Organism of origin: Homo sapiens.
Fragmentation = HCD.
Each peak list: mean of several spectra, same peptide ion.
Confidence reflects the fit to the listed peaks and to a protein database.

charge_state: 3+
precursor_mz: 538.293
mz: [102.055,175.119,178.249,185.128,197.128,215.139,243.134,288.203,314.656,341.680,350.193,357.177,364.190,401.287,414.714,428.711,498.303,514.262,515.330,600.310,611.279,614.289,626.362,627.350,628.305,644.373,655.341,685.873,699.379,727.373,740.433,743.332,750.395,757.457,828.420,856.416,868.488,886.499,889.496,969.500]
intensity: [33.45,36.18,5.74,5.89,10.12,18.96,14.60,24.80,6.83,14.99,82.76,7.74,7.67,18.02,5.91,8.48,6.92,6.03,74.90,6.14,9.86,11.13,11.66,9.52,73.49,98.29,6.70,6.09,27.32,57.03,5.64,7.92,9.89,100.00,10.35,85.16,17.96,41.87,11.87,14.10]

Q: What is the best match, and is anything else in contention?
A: LERDNVELENLIR
Match confidence: 99%
Close rivals: nothing close

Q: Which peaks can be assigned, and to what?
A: 102.055 Imm-E, 175.119 y1, 215.139 a2, 243.134 b2, 288.203 y2, 314.656 b5(2+), 357.177 internal LEN, 364.190 b6(2+), 401.287 y3, 428.711 b7(2+), 498.303 y4-17, 514.262 b4, 515.330 y4, 600.310 a5, 611.279 b5-17, 626.362 y5-18, 627.350 y5-17, 628.305 b5, 644.373 y5, 685.873 y11(2+), 699.379 a6, 727.373 b6, 740.433 y6-17, 750.395 y12(2+), 757.457 y6, 828.420 a7, 856.416 b7, 868.488 y7-18, 886.499 y7, 969.500 b8

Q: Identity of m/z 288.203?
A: m/z 288.203 is due to y2, that is, the last 2 residues (IR), charge 1+.

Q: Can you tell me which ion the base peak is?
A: The signal at m/z 757.457 corresponds to y6, namely the last 6 residues (LENLIR), charge 1+.

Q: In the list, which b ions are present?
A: b2, b4, b5, b6, b7 and b8.

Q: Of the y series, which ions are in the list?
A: y1, y2, y3, y4, y5, y6, y7, y11 and y12.